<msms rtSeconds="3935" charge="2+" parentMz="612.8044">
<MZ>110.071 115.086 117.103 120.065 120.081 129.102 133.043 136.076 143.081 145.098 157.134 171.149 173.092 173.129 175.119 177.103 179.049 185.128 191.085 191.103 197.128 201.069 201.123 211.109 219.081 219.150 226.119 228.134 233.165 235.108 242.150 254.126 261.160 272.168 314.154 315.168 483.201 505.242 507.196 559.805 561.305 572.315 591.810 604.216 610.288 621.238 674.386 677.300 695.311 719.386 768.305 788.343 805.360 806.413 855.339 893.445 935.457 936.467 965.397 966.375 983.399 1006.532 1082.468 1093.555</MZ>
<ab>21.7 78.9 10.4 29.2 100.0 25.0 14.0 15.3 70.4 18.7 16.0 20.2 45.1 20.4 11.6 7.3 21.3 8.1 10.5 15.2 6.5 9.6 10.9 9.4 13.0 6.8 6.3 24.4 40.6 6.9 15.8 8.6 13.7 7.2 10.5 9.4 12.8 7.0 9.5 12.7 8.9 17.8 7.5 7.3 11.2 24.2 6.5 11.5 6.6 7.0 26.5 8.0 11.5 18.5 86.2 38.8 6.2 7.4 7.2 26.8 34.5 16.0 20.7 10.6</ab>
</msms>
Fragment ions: imm. F (120.081); a2 (191.085); b2-H2O (201.069); b2 (219.081); y2 (272.168); b3-H2O (314.154); y5 (572.315); y6 (719.386); y7 (806.413); y8 (893.445); y9 (1006.532); y10 (1093.555)
First choice: MSLSSFSVNRP [secure]
Formula: C52H85N15O17S; Theoretical neutral mass: 1223.5969 Da; Precursor mass error: -2.1 ppm; Backbone bonds with an ion: 7 of 10; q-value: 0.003; Taxon: Homo sapiens; Measured neutral mass: 1223.594 Da; Specificity: one end was not made by the enzyme

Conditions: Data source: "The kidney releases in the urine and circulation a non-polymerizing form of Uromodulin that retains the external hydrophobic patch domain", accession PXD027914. The sample originates from Homo sapiens. Conditions of this sample: material: urine; method: Orbitrap Exploris 480, FAIMS 3 compensation voltages, 180 min gradient. The enzyme used for digestion was trypsin. Fragmentation method: HCD.